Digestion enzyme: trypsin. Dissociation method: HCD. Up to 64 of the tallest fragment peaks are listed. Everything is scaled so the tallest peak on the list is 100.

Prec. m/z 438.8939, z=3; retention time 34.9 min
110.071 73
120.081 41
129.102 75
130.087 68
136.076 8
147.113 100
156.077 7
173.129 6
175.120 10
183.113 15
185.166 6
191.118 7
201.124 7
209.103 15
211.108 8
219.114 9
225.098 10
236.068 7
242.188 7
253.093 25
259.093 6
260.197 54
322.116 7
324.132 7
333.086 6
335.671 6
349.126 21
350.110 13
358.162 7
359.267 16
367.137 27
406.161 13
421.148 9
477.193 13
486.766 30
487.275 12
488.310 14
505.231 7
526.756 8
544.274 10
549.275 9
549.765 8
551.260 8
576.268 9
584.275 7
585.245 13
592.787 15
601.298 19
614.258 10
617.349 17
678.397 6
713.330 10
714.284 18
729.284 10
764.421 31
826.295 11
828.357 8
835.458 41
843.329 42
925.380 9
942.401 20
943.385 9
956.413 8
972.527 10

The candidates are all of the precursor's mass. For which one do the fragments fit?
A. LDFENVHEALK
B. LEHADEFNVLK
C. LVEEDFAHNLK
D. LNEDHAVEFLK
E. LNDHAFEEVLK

The peptide is LNDHAFEEVLK (E).

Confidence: high, 99%
Peak identities:
imm(H) 110.071
imm(F) 120.081
y1-H2O 129.102
y1-NH3 130.087
y1 147.113
internal AF-CO 191.118
internal HA 209.103
b2-NH3 211.108
internal AF 219.114
internal DH-CO 225.098
y2-H2O 242.188
internal DH 253.093
internal EE 259.093
y2 260.197
internal DHA 324.132
internal EEV 358.162
y3 359.267
internal NDH 367.137
internal FEE 406.161
y8++ 486.766
y4 488.310
internal FEEV 505.231
y9++ 544.274
b5 551.260
b10-NH3++ 576.268
y10-NH3++ 592.787
y10++ 601.298
y5 617.349
y6 764.421
y7 835.458
b8 956.413
y8 972.527